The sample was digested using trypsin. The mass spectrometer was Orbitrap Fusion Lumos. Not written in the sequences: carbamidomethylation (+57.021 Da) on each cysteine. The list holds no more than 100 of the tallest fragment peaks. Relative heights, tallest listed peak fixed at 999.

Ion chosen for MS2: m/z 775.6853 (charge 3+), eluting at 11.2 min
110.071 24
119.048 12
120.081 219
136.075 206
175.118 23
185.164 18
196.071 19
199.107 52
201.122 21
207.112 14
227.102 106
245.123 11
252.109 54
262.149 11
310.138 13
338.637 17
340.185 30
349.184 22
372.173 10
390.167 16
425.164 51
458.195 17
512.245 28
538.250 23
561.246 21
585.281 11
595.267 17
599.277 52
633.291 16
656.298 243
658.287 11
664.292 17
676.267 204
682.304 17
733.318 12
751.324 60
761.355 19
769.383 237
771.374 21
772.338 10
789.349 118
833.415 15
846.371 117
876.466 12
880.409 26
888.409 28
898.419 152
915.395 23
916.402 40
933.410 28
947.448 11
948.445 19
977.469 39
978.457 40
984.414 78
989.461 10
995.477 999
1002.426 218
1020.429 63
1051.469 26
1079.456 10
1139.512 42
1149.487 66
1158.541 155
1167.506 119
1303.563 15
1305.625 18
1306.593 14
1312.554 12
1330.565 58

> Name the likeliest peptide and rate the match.
HNPPDDIGSSFYPELGSYSSR
Assignment confidence: 99%

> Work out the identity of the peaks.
{"110.071": "H immonium", "120.081": "F immonium", "136.075": "Y immonium", "175.118": "y1", "199.107": "int PE-CO", "227.102": "int PE", "245.123": "y2-NH3", "252.109": "b2", "262.149": "y2", "310.138": "int PPD", "338.637": "b6++", "340.185": "int PEL", "349.184": "y3", "390.167": "int YPE", "425.164": "int PPDD", "458.195": "b9-H2O++", "512.245": "y4", "538.250": "int PPDDI", "561.246": "b5", "595.267": "int PPDDIG", "599.277": "y5", "656.298": "y6", "676.267": "b6", "761.355": "a7", "769.383": "y7", "789.349": "b7", "846.371": "b8", "880.409": "y8-H2O", "898.419": "y8", "915.395": "b9-H2O", "933.410": "b9", "977.469": "y9-H2O", "978.457": "y9-NH3", "995.477": "y9", "1002.426": "b10-H2O", "1020.429": "b10", "1139.512": "a11", "1149.487": "b11-H2O", "1158.541": "y10", "1167.506": "b11", "1312.554": "b12-H2O", "1330.565": "b12"}